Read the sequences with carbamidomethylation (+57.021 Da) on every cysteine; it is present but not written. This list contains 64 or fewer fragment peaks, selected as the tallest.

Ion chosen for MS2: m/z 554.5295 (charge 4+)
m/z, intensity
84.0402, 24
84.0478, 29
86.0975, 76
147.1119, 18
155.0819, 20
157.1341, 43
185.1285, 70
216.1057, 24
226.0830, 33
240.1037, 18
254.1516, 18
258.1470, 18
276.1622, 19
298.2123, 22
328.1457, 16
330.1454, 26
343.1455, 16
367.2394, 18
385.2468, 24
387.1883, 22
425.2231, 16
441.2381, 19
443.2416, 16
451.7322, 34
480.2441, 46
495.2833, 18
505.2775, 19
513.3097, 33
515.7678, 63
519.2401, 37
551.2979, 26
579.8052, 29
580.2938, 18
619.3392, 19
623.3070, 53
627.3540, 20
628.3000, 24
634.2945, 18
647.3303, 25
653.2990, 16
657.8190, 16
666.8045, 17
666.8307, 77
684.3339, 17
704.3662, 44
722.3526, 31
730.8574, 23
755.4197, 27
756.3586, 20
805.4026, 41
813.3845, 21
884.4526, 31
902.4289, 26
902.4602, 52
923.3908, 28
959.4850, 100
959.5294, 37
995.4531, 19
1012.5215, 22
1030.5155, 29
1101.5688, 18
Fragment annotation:
- 86.0975: imm L/I
- 147.1119: y1
- 155.0819: int(GP)
- 157.1341: a2
- 185.1285: b2
- 258.1470: y2-H2O
- 298.2123: b3
- 367.2394: b4-H2O
- 385.2468: b4
- 387.1883: y3-H2O
- 451.7322: y8²⁺
- 480.2441: y9²⁺
- 495.2833: b5-H2O
- 513.3097: b5
- 515.7678: y10²⁺
- 519.2401: y4
- 623.3070: y13²⁺
- 627.3540: b6
- 647.3303: y5
- 657.8190: y14-H2O²⁺
- 666.8307: y14²⁺
- 704.3662: y6
- 722.3526: y15-NH3²⁺
- 730.8574: y15²⁺
- 755.4197: b7
- 805.4026: y7
- 884.4526: y8-H2O
- 902.4602: y8
- 959.4850: y9
- 1012.5215: y10-H2O
- 1030.5155: y10
- 1101.5688: y11
Match: LALSQNQQSSGAAGPTGKNEEK (0.99)
Molecular formula: C90H151N29O36
Backbone bonds with an ion: 17 of 21
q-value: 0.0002
From protein: Luc7-like protein 3 (LUC7L3, O95232)
Position in protein: 107-128
Protein's organism: Homo sapiens

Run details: The sample is from Homo sapiens. For digestion, trypsin was used. Source instrument: TripleTOF 5600.